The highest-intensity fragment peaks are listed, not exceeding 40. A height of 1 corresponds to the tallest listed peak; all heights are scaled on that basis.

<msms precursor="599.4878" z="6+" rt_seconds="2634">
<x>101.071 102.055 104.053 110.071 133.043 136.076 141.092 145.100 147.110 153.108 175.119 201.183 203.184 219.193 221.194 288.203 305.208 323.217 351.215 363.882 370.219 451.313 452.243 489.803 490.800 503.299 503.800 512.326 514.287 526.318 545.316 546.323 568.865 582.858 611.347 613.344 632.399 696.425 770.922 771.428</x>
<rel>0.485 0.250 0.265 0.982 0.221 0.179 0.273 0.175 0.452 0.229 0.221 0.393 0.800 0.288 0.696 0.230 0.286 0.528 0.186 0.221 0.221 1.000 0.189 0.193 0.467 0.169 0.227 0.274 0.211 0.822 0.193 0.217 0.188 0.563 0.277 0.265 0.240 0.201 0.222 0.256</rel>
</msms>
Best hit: unassigned
Observed mass: 3590.883 Da

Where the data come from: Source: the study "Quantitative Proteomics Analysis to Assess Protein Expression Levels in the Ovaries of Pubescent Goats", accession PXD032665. Sample species: Capra hircus. Sample details: strain: Anhui white goat; material: ovary; itraq mix: prepubertal and pubertal ovaries. Peptides were produced with trypsin as the protease. MS used: Q Exactive HF.